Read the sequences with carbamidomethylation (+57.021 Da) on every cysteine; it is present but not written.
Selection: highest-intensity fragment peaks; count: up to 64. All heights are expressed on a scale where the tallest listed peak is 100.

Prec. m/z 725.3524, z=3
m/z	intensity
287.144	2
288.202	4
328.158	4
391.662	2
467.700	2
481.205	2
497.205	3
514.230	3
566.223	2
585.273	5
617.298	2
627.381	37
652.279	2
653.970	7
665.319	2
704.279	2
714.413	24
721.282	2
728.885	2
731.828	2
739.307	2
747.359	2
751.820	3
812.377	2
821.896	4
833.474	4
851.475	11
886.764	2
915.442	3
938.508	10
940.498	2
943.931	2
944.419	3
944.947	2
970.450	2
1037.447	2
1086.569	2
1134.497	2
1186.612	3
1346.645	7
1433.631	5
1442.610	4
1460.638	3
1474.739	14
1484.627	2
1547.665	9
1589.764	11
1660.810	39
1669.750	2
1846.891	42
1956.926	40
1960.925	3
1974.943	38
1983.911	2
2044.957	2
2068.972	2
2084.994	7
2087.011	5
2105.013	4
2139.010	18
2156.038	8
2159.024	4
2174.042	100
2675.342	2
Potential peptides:
* AQQWADKCTFSHSPIELR [0.99]
Chemical formula: C95H144N28O29S
Calculated mass: 2173.0375 Da
Mass error: -1.0 ppm
Bonds covered: 12 of 17
Source protein: Cysteine-rich secretory protein 1 (Crisp1, Q03401)
Protein positions: 73-90
Precursor neutral mass: 2173.035 Da
Residues whose order the peaks leave open: A1-Q2, T9-F10, P14-E16, L17-R18
Fragment annotation:
288.20	y2
627.38	y5
714.41	y6
851.48	y7
938.51	y8
1186.61	y10
1346.65	y11
1474.74	y12
1589.76	y13
1660.81	y14
1846.89	y15
1974.94	y16
328.16	b3
585.27	b5
1460.64	b12
1547.67	b13
943.93	b16^2
833.47	y7-18
665.32	y11-17^2
821.90	y14-18^2
915.44	y15-17^2
1956.93	y16-18
2084.99	y17-18
497.21	b4-17
1442.61	b12-18
2174.04	prec

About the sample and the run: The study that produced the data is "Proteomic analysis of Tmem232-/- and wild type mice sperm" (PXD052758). This sample is of Mus musculus origin. Experimental condition: material: sperm from caudal epididymis; time: 8 weeks old; multiplexed genotypes: Tmem232 knockout and wild type. Proteolysis was carried out with trypsin. Mass spectrometer used: timsTOF Pro. Multiply charged fragments may be listed at their singly charged m/z, since the data were charge-deconvoluted.